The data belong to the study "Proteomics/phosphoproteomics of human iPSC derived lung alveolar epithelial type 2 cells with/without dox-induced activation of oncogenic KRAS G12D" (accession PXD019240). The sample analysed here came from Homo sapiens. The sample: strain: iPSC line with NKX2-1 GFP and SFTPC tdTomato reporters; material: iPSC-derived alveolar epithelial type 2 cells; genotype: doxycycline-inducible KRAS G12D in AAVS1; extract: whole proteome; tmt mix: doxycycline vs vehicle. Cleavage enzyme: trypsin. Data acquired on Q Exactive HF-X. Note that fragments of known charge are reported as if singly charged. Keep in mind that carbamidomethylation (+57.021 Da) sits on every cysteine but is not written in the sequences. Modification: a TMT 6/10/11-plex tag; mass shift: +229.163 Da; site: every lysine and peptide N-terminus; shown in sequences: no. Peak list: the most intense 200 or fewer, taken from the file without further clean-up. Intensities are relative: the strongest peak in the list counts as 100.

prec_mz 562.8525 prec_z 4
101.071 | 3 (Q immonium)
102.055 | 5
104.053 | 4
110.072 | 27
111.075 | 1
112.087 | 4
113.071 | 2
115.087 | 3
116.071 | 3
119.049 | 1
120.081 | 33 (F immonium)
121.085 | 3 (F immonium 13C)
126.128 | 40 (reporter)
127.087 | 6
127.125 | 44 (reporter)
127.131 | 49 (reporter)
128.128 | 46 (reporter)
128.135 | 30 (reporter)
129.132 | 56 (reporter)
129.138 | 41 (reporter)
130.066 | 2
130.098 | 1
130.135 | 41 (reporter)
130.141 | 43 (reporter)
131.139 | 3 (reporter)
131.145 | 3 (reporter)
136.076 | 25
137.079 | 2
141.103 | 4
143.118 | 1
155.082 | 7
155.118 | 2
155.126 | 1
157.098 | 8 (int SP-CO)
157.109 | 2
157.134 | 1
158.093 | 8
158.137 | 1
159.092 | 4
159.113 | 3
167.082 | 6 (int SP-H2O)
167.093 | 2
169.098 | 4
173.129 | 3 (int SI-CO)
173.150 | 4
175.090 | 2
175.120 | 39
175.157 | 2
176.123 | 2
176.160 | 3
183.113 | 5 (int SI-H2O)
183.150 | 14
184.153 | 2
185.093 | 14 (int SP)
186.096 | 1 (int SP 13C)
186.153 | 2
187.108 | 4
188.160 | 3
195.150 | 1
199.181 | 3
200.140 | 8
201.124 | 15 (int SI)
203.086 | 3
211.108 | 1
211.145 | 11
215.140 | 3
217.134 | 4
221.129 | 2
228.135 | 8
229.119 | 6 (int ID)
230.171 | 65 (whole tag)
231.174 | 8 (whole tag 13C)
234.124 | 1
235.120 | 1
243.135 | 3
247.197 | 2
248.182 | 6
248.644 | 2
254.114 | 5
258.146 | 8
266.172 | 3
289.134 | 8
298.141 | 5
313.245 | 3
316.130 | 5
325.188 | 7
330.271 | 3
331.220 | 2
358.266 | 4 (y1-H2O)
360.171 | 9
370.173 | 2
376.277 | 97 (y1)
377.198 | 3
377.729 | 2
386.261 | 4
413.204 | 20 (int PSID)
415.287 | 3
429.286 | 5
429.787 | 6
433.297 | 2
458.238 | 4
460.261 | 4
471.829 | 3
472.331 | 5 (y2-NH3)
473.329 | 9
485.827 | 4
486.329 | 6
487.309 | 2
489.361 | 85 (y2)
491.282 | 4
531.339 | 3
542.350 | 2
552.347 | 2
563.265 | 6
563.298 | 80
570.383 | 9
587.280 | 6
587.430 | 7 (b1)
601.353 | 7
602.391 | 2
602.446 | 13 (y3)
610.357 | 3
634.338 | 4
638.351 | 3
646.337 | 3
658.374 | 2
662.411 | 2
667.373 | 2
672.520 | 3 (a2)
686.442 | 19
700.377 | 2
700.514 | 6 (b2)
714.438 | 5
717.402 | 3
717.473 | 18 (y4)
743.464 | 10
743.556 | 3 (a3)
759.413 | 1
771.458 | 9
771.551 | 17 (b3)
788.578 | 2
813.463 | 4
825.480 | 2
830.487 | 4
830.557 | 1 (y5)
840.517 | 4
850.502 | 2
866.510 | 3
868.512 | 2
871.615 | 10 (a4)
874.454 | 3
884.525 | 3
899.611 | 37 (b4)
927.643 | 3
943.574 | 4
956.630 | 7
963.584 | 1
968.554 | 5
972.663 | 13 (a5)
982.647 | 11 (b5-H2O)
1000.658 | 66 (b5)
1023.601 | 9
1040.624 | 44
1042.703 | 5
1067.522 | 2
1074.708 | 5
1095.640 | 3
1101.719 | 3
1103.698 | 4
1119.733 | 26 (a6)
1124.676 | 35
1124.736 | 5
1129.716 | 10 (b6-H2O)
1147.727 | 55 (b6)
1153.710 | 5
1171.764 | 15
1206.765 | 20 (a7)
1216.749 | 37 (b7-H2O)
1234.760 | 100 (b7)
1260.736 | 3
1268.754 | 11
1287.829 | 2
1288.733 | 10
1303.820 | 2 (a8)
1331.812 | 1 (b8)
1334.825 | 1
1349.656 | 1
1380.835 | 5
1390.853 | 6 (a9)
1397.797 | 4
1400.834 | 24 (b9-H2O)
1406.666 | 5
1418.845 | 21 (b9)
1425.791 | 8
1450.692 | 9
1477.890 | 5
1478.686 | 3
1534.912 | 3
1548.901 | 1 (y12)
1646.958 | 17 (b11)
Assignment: KLAQTFSPSIDILK
Conf.: 0.99
Also possible: none
Error: -0.1 ppm
Intensity explained: 61%
Protein match: Threonine synthase-like 1 (THNSL1, Q8IYQ7)
Species: Homo sapiens
Residues whose order the peaks leave open: none